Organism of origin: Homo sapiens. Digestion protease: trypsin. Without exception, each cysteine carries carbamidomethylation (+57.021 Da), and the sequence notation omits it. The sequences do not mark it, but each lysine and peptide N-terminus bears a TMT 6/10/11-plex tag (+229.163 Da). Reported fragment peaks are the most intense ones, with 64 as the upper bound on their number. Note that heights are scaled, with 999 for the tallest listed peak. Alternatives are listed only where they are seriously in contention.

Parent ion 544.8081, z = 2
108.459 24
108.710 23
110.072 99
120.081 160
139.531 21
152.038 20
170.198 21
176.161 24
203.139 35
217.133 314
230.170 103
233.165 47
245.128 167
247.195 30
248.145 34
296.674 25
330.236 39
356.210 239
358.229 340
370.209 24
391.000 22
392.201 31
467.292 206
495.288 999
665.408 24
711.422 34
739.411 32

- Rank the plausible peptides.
  1. QHPFFLA (0.90)

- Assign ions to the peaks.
  imm(H) = 110.072, imm(F) = 120.081, y2 = 203.139, internal PF-CO = 217.133, tag ion = 230.170, internal PF = 245.128, a1 = 330.236, b1 = 358.229, b4++ = 370.209, a2 = 467.292, b2 = 495.288, b4 = 739.411

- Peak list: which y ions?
  y2.